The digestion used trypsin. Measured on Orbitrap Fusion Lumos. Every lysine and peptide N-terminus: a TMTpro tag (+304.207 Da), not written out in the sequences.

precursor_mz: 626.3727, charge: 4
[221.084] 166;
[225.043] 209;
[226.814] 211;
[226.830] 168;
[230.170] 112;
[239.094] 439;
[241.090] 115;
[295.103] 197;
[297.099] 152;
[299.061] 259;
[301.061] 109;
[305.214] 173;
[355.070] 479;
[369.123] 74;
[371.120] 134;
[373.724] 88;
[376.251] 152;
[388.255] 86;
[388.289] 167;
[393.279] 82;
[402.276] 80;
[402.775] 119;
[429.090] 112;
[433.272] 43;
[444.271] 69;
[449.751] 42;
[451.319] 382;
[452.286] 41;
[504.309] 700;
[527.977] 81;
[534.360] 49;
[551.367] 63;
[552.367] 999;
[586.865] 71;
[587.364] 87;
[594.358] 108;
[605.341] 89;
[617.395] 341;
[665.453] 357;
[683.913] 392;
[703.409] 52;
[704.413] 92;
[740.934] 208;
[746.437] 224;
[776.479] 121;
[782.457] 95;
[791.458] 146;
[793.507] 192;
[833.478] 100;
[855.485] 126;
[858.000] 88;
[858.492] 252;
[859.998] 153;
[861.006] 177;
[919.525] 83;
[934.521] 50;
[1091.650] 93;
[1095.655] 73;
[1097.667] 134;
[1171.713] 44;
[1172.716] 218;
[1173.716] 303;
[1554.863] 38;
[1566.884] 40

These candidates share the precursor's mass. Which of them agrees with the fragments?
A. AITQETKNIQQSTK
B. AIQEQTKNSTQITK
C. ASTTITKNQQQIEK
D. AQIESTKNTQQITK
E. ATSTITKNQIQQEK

D, AQIESTKNTQQITK. Matching b and y ions: 3 for A, 11 for B, 2 for C, 14 for D and 2 for E.

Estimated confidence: 0.99
Matched peaks: 305.214 is cleaved tag; 376.251 is b1; 388.255 is y4-18^2; 451.319 is y1; 452.286 is y5-18^2; 504.309 is b2; 534.360 is y2-18; 552.367 is y2; 617.395 is b3; 665.453 is y3; 683.913 is b7^2; 740.934 is b8^2; 746.437 is b4; 776.479 is y4-17; 782.457 is b9-18^2; 791.458 is b9^2; 793.507 is y4; 855.485 is b10^2; 919.525 is b11^2; 934.521 is b6